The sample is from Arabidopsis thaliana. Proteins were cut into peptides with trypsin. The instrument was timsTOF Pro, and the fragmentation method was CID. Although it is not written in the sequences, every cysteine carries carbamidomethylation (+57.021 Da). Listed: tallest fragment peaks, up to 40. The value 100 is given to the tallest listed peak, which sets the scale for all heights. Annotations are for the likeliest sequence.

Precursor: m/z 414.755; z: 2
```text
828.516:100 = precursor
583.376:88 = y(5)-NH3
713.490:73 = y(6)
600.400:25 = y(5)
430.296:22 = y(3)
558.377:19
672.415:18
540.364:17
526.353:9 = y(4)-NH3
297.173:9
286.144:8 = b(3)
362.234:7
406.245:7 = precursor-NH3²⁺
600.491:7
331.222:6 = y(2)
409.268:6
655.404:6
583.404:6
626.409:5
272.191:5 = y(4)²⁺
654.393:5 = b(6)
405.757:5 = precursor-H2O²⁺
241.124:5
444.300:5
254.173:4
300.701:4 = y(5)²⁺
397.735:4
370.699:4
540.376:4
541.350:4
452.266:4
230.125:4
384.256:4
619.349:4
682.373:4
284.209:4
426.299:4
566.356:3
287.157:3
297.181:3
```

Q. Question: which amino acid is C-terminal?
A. That is arginine (R).

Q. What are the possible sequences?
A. DLGIVRR
Confidence in the match: very high, 99%

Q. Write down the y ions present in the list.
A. y2, y3, y4, y5 and y6.

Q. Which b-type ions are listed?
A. b3 and b6.

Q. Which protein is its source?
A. Root phototropism protein 2 (RPT2, Q682S0), residues 159 to 165 (not unique: other genes encoding it, 4).